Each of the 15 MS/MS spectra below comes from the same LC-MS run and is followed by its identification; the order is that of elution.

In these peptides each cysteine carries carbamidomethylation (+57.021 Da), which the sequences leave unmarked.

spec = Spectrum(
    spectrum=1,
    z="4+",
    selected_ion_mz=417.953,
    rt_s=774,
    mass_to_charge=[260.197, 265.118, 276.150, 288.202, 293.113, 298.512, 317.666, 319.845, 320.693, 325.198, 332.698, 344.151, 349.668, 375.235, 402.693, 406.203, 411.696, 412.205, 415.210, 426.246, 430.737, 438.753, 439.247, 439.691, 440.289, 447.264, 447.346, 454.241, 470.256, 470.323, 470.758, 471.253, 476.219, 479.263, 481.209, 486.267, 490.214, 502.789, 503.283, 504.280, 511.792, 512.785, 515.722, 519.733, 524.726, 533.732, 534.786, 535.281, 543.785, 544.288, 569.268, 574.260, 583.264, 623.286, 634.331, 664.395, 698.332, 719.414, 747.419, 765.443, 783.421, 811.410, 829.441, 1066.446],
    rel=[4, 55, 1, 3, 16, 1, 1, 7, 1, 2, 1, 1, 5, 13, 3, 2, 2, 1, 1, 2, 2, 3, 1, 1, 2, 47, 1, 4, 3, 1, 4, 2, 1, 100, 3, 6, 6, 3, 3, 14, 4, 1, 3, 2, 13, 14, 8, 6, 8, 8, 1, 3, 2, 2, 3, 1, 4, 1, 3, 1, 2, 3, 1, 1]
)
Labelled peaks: 288.202 y2 | 375.235 y3 | 504.280 y4 | 439.691 b7^2 | 490.214 b8^2 | 1066.446 b9 | 533.732 b9^2 | 583.264 b10^2 | 486.267 y4-H2O | 481.209 b8-H2O^2 | 524.726 b9-H2O^2 | 574.260 b10-H2O^2
Top candidate: DEHNRPETSVESLR [high]
Intensity explained: 18%
Bond coverage: 6 of 13
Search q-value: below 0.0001

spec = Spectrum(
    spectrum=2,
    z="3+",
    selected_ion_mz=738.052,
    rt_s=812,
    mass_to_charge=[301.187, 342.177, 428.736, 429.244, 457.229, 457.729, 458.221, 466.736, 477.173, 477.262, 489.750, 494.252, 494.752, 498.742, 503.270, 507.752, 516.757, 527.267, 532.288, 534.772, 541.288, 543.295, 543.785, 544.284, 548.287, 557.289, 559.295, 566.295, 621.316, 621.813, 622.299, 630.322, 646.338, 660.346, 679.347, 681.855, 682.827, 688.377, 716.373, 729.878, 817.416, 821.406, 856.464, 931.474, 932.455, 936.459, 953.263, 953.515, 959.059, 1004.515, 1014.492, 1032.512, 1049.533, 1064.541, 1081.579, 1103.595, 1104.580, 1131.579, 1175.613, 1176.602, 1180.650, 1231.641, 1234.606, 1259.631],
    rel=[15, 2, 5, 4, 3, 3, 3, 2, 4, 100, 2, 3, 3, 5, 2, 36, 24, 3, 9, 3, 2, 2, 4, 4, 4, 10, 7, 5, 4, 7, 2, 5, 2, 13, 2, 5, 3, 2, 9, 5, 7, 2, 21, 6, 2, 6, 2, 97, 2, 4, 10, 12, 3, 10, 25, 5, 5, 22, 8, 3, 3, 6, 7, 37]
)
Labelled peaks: 559.295 y6 | 660.346 y7 | 856.464 y9 | 428.736 y9^2 | 953.515 y10 | 477.262 y10^2 | 1081.579 y11 | 541.288 y11^2 | 1180.650 y12 | 544.284 b6 | 716.373 b8 | 817.416 b9 | 1032.512 b11 | 516.757 b11^2 | 1131.579 b12 | 566.295 b12^2 | 1259.631 b13 | 630.322 b13^2 | 1064.541 y11-NH3 | 532.288 y11-H2O^2 | 457.229 b10-H2O^2 | 1014.492 b11-H2O | 507.752 b11-H2O^2 | 557.289 b12-H2O^2 | 621.316 b13-H2O^2 | 621.813 b13-NH3^2 | 688.377 a8 | 1004.515 a11 | 1231.641 a13 | 457.729 b10-H2O^2 M+1
Top candidate: VRGSGSTATNTVQPPVTGGAAQR [high]
Intensity explained: 79%
Bond coverage: 9 of 22
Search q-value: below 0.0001
Probably co-isolated: LKGQIDAYSAQPGK, 2+, precursor 738.40. Ions: 301.187 y3 | 429.244 y4 | 1049.533 y10 | 1175.613 b11 | 1234.606 y12

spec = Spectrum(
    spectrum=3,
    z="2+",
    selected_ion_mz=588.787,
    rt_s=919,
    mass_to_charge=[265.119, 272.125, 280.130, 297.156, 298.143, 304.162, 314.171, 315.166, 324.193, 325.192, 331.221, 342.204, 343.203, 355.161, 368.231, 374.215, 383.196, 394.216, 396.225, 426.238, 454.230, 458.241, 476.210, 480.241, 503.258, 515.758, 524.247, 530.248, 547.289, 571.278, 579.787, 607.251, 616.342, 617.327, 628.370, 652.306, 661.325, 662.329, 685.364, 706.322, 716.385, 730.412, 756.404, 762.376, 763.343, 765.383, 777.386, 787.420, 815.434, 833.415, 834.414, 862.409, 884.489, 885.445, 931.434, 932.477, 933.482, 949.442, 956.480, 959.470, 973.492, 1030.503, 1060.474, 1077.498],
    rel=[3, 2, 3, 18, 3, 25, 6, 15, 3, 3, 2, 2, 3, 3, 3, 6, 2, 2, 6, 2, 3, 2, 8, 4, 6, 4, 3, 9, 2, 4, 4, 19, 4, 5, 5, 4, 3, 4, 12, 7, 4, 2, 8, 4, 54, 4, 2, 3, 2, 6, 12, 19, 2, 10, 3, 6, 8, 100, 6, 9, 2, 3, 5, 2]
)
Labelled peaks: 374.215 y4 | 503.258 y5 | 616.342 y6 | 314.171 b3 | 383.196 b4-H2O | 579.787 precursor-H2O^2
Top candidate: IAESCLEGAAR [high]
Intensity explained: 5%
Bond coverage: 4 of 10
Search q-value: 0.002

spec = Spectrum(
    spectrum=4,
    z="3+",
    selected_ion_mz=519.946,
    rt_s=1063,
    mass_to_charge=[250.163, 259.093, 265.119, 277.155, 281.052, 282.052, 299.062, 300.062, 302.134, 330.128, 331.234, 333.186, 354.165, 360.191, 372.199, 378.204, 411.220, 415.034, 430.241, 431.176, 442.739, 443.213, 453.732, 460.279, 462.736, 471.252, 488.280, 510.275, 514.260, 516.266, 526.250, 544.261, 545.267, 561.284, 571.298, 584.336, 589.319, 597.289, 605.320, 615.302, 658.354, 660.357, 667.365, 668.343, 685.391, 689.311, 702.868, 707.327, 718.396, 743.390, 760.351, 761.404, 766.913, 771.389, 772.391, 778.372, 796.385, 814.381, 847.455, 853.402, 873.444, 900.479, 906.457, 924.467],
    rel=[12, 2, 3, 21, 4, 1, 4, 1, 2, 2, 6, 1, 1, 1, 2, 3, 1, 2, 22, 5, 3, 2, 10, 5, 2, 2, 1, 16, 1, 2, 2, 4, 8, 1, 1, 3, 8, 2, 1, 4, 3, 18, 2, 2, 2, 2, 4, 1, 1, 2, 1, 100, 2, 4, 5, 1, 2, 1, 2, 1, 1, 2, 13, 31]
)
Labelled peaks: 333.186 y3 | 430.241 y4 | 545.267 y5 | 658.354 y6 | 772.391 y7 | 873.444 y8 | 471.252 b5 | 584.336 b6 | 685.391 b7 | 900.479 b9 | 571.298 y11-NH3^2 | 667.365 b7-H2O
Top candidate: GKDVALTTNIDPSAR [high]
Intensity explained: 14%
Bond coverage: 8 of 14
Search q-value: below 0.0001
Probably co-isolated: IYTAEELAK, 2+, precursor 519.28. Ions: 277.155 b2 | 331.234 y3 | 378.204 b3 | 460.279 y4 | 589.319 y5 | 660.357 y6 | 707.327 b6 | 761.404 y7 | 924.467 y8

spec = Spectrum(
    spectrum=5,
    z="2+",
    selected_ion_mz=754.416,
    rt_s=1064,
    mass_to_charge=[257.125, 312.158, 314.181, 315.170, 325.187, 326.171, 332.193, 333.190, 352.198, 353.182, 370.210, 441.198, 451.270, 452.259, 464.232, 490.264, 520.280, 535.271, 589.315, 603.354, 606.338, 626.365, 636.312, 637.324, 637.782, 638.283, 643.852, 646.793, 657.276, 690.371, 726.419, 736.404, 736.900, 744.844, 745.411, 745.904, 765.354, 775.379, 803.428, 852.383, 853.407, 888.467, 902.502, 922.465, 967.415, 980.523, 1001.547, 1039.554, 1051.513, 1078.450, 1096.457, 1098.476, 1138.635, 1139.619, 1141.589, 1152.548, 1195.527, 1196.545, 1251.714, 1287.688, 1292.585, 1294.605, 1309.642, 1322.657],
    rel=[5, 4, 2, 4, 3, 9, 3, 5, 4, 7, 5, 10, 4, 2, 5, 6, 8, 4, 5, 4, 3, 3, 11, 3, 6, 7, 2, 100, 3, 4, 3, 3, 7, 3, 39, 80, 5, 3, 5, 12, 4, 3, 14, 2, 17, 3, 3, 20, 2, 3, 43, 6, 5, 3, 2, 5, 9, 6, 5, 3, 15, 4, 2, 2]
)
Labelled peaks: 332.193 y3 | 490.264 y5 | 603.354 y6 | 902.502 y9 | 1039.554 y10 | 520.280 y10^2 | 1138.635 y11 | 1251.714 y12 | 626.365 y12^2 | 257.125 b2 | 370.210 b3 | 606.338 b5 | 314.181 y3-H2O | 315.170 y3-NH3 | 352.198 b3-H2O | 353.182 b3-NH3 | 451.270 b4-H2O | 452.259 b4-NH3 | 589.315 b5-NH3 | 775.379 b7-NH3 | 888.467 b8-NH3 | 1001.547 b9-NH3 | 1287.688 b12-NH3 | 643.852 b12-H2O^2 | 745.411 precursor-H2O^2 | 745.904 precursor-NH3^2
Top candidate: QQLVHGELLSAQGK [very high]
Intensity explained: 41%
Bond coverage: 7 of 13
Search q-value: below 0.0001

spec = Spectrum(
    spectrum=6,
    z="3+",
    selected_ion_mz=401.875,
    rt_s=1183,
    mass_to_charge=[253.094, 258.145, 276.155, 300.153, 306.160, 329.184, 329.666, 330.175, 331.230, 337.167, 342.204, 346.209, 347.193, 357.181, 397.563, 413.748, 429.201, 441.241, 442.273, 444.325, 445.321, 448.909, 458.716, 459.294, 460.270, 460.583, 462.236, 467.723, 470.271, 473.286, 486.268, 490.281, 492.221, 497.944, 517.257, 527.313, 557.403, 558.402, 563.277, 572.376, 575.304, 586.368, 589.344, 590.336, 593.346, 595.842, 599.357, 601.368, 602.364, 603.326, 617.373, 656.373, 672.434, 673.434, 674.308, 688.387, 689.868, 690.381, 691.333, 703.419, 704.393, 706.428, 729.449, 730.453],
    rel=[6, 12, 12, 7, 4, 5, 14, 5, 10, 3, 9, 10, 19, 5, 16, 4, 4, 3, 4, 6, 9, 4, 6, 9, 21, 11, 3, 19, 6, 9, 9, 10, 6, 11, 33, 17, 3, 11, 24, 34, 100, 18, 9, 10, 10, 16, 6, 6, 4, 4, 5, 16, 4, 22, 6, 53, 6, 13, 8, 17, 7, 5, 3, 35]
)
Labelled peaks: 329.666 y5^2 | 467.723 y7^2 | 517.257 y8^2 | 458.716 y7-H2O^2
Top candidate: GLVEFPDDRR [high]
Intensity explained: 9%
Bond coverage: 3 of 9
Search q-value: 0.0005

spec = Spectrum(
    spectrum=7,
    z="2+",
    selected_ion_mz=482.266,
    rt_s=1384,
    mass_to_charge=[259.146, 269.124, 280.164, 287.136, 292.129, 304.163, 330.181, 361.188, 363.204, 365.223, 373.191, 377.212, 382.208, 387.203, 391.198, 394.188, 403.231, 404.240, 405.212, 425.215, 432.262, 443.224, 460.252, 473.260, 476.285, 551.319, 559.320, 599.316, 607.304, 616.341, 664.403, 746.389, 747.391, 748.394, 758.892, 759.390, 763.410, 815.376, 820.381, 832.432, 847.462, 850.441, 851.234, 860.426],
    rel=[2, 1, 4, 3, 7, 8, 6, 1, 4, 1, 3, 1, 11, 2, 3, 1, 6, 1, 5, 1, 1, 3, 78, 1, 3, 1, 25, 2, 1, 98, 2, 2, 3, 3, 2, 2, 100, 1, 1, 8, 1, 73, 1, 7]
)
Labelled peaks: 304.163 y2 | 403.231 y3 | 460.252 y4 | 559.320 y5 | 280.164 y5^2 | 616.341 y6 | 763.410 y7 | 382.208 y7^2 | 850.441 y8 | 405.212 b4 | 287.136 y2-NH3 | 443.224 y4-NH3 | 599.316 y6-NH3 | 746.389 y7-NH3 | 832.432 y8-H2O | 330.181 b3-H2O | 387.203 b4-H2O | 473.260 precursor-H2O^2 | 292.129 int SFG | 361.188 int FGVG | 391.198 int SFGV
Top candidate: LSFGVGVER [very high]
Intensity explained: 91%
Bond coverage: 7 of 8
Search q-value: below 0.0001

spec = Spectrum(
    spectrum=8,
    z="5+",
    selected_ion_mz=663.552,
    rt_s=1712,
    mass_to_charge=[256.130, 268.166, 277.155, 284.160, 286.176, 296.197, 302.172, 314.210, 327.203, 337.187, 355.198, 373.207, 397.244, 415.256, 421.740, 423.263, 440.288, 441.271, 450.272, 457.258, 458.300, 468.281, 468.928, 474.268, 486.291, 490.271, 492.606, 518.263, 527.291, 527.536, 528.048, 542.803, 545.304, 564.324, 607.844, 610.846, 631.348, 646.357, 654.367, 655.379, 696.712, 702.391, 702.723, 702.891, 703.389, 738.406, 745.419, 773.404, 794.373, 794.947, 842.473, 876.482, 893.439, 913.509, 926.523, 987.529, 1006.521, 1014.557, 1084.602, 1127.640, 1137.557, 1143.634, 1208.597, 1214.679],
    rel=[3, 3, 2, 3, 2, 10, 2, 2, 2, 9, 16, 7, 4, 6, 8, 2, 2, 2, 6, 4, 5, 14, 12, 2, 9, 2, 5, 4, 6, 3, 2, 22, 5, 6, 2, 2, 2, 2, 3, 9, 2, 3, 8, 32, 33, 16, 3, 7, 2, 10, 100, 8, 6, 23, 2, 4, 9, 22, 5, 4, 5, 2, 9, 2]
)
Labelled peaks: 610.846 y11^2 | 654.367 y12^2 | 702.891 y13^2 | 468.928 y13^3 | 738.406 y14^2 | 492.606 y14^3 | 794.947 y15^2 | 876.482 y16^2 | 702.723 y20^3 | 794.373 b7 | 893.439 b8 | 1006.521 b9 | 1137.557 b10 | 1208.597 b11 | 314.210 a3 | 256.130 int PGT | 355.198 int PGTV | 518.263 int PGTVY | 631.348 int PGTVYI | 703.389 y13^2 M+1
Top candidate: VLEAEHDVLMAPGTVYIAPSGSHLLVRPEGR [high]
Intensity explained: 36%
Bond coverage: 11 of 30
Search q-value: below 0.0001

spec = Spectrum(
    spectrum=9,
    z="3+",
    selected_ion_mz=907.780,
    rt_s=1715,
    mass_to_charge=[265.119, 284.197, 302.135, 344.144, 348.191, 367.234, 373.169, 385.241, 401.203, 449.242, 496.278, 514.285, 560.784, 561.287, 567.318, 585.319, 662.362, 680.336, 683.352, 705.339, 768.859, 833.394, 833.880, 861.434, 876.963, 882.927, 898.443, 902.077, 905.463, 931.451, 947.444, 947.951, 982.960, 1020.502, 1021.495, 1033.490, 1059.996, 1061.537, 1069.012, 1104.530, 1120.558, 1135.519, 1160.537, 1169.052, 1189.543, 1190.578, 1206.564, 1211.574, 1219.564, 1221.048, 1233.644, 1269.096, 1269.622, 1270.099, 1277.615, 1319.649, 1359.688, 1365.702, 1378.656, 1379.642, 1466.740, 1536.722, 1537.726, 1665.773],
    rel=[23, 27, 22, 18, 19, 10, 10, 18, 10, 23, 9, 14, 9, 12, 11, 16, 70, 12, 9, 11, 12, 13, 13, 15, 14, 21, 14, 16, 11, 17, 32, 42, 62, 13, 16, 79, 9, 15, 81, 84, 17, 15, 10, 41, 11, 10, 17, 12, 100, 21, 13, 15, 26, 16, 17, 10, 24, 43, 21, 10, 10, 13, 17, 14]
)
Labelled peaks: 662.362 y6 | 1020.502 y9 | 1135.519 y10 | 1206.564 y11 | 1277.615 y12 | 1378.656 y13 | 1536.722 y15 | 768.859 y15^2 | 1665.773 y16 | 833.394 y16^2 | 882.927 y17^2 | 947.444 y18^2 | 982.960 y19^2 | 1033.490 y20^2 | 1069.012 y21^2 | 1104.530 y22^2 | 1169.052 y23^2 | 1219.564 y24^2 | 1269.096 y25^2 | 284.197 b3 | 385.241 b4 | 514.285 b5 | 585.319 b6 | 1189.543 y11-NH3 | 1059.996 y21-H2O^2 | 1160.537 y23-NH3^2 | 367.234 b4-H2O | 496.278 b5-H2O | 567.318 b6-H2O | 1021.495 b21-H2O^2 | 302.135 int TEA | 373.169 int TEAA | 401.203 int VTEA | 947.951 y18^2 M+1 | 1537.726 y15 M+1
Top candidate: ALVTEAATAEVESATAADDKDPFATAR [very high]
Intensity explained: 68%
Bond coverage: 17 of 26
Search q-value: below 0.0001

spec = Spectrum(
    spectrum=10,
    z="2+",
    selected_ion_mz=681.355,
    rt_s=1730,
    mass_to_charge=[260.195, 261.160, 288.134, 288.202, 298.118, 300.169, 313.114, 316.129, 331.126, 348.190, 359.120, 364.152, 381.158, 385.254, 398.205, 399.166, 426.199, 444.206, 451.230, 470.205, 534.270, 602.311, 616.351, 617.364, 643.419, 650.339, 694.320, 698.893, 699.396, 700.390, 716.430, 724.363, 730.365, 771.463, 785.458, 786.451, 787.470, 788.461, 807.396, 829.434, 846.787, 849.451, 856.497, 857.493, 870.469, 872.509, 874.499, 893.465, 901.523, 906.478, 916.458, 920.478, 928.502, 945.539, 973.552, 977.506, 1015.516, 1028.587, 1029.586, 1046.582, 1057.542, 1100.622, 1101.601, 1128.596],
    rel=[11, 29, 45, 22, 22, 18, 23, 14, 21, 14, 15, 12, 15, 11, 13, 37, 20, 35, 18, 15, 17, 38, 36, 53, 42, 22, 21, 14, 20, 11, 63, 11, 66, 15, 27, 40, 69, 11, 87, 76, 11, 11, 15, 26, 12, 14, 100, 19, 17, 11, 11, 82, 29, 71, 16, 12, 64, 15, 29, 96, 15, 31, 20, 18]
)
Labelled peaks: 288.202 y2 | 617.364 y5 | 716.430 y6 | 787.470 y7 | 874.499 y8 | 945.539 y9 | 1046.582 y10 | 316.129 b2 | 699.396 y6-NH3 | 856.497 y8-H2O | 928.502 y9-NH3 | 1028.587 y10-H2O | 298.118 b2-H2O | 399.166 b3-H2O | 470.205 b4-H2O | 288.134 a2
Top candidate: EWTASAVSLELR [very high]
Intensity explained: 36%
Bond coverage: 7 of 11
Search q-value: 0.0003
Probably co-isolated: ESNIILQDFER, 2+, precursor 682.35. Ions: 331.126 b3 | 444.206 b4 | 451.230 y3 | 694.320 y5 | 807.396 y6 | 920.478 y7

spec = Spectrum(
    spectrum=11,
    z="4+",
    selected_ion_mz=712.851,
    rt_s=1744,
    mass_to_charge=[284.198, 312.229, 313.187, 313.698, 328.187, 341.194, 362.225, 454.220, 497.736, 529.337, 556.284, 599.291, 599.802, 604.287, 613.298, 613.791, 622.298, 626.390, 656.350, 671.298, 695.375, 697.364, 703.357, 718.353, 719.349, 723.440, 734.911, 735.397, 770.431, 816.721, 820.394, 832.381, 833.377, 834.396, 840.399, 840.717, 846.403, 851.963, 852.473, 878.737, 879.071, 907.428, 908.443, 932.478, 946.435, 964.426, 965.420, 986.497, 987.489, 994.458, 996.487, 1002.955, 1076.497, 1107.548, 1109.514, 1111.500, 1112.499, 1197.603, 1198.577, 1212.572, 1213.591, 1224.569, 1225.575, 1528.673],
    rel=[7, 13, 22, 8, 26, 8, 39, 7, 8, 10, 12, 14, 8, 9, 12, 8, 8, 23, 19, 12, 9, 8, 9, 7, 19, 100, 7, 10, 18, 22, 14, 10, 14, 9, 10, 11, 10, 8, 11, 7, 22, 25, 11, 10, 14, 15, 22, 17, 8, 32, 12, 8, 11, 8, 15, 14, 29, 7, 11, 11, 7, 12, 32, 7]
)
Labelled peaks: 529.337 y5 | 626.390 y6 | 313.698 y6^2 | 723.440 y7 | 362.225 y7^2 | 734.911 y13^2 | 770.431 y14^2 | 851.963 y15^2 | 996.487 y17^2 | 313.187 b3 | 697.364 b6 | 987.489 y17-H2O^2
Top candidate: LAQPTWCECYANFKEQVPPPLTAK [high]
Intensity explained: 28%
Bond coverage: 9 of 23
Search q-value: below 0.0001

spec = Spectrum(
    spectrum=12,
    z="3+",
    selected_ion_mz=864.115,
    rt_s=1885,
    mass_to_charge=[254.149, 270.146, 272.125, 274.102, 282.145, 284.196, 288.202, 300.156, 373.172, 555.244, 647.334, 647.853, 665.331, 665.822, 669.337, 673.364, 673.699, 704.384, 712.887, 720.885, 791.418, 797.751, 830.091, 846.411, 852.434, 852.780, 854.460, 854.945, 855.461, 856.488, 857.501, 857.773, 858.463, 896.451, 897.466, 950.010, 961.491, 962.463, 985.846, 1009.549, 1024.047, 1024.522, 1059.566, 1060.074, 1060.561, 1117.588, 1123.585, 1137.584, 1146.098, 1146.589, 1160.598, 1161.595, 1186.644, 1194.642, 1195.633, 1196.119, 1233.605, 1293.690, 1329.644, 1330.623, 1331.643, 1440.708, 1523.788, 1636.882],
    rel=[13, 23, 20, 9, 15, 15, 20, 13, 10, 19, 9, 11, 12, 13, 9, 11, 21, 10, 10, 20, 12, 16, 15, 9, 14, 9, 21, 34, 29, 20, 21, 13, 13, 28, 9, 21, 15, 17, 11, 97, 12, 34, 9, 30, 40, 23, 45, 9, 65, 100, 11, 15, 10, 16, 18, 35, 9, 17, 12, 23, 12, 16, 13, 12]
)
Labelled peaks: 1194.642 y11 | 1636.882 y15 | 854.460 y16^2 | 1009.549 y19^2 | 1060.074 y20^2 | 1117.588 y21^2 | 1146.098 y22^2 | 1195.633 y23^2 | 300.156 b3 | 1137.584 y22-NH3^2 | 282.145 b3-H2O | 555.244 b6-H2O | 272.125 int VGD | 274.102 int GDT | 284.196 int VAL | 373.172 int VGDT
Top candidate: EAVGDTPNVALSEIADKDAIYASIK [high]
Intensity explained: 30%
Bond coverage: 8 of 24
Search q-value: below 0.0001

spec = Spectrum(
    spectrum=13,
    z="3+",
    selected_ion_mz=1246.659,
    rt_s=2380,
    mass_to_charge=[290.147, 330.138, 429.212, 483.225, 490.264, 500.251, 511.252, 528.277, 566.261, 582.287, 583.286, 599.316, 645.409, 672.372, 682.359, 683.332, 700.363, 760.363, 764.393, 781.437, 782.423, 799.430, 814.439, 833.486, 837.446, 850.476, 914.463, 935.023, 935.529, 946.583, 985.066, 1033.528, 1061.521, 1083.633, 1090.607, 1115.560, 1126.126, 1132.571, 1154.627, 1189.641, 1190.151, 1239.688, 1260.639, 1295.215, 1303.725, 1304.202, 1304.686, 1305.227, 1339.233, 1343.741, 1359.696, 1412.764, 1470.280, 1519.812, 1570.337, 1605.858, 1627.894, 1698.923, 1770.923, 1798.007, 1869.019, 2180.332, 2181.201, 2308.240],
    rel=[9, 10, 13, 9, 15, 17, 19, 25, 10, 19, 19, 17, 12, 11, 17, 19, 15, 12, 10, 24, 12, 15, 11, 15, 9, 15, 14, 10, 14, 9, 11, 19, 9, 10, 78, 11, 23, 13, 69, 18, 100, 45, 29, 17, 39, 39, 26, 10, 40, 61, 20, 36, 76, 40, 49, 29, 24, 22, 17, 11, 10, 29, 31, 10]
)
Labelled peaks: 645.409 y5 | 833.486 y7 | 946.583 y8 | 1083.633 y9 | 1343.741 y11 | 672.372 y11^2 | 1627.894 y14 | 814.439 y14^2 | 1698.923 y15 | 1798.007 y16 | 1869.019 y17 | 935.023 y17^2 | 1090.607 y20^2 | 1126.126 y21^2 | 2308.240 y22 | 1154.627 y22^2 | 1190.151 y23^2 | 1239.688 y24^2 | 1303.725 y25^2 | 1339.233 y26^2 | 1412.764 y27^2 | 1470.280 y28^2 | 1519.812 y29^2 | 1570.337 y30^2 | 1605.858 y31^2 | 528.277 b6 | 599.316 b7 | 700.363 b8 | 799.430 b9 | 914.463 b10 | 1061.521 b11 | 1132.571 b12 | 1260.639 b13 | 1359.696 b14 | 1295.215 y25-NH3^2 | 511.252 b6-NH3 | 582.287 b7-NH3 | 682.359 b8-H2O | 683.332 b8-NH3 | 1033.528 a11 | 935.529 y17^2 M+1
Top candidate: VVSGNAATVDFAQVAGAPDVAVAGNLPYHLTSPILFR [very high]
Intensity explained: 75%
Bond coverage: 21 of 36
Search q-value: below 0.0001

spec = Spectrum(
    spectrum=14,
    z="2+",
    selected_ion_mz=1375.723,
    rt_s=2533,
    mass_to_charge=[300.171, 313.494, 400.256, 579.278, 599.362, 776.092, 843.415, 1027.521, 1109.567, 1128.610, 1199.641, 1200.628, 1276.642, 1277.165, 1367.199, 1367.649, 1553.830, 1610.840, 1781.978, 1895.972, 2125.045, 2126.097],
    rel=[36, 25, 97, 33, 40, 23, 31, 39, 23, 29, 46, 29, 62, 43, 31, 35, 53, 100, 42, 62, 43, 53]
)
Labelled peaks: 400.256 y4 | 599.362 y7 | 843.415 y9 | 1128.610 y12 | 1199.641 y13 | 1553.830 y17 | 1610.840 y18 | 1895.972 y21 | 2125.045 y24 | 300.171 b2 | 1027.521 b10 | 1367.199 precursor-NH3^2
Top candidate: LWVNLGTADGLGPGSIATALEDAGAPVGK [high]
Intensity explained: 62%
Bond coverage: 11 of 28
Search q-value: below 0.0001

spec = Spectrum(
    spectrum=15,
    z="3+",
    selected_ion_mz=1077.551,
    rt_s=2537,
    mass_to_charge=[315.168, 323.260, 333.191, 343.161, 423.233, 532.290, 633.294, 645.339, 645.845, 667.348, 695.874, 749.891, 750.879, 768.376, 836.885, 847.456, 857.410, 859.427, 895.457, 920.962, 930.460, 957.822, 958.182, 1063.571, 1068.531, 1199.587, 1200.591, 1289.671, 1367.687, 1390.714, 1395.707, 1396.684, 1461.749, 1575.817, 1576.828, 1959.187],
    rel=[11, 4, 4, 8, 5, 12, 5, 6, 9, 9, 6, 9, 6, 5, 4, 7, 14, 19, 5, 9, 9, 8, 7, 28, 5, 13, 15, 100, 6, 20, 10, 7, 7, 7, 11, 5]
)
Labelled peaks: 423.233 y3 | 1063.571 y9 | 532.290 y9^2 | 1289.671 y11 | 645.339 y11^2 | 1390.714 y12 | 695.874 y12^2 | 1461.749 y13 | 1575.817 y14 | 343.161 b4 | 667.348 b8 | 768.376 b9 | 1199.587 b13 | 1395.707 b15 | 847.456 y7-H2O | 315.168 a4 | 1367.687 a15 | 1200.591 b13 M+1 | 1576.828 y14 M+1
Top candidate: GDGLPAGVTSLCAPVFLNATPEPTLETVFTR [high]
Intensity explained: 69%
Bond coverage: 11 of 30
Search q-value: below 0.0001

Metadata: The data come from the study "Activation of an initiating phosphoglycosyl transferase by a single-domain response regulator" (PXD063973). Source organism: Myxococcus xanthus DK 1622. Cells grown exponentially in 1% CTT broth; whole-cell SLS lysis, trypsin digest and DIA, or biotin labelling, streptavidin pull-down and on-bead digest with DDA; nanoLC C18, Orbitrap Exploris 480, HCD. Sample conditions: strain: DK1622 background; material: cells. Digested with trypsin. Fragment spectra were generated by HCD and measured on Orbitrap Exploris 480.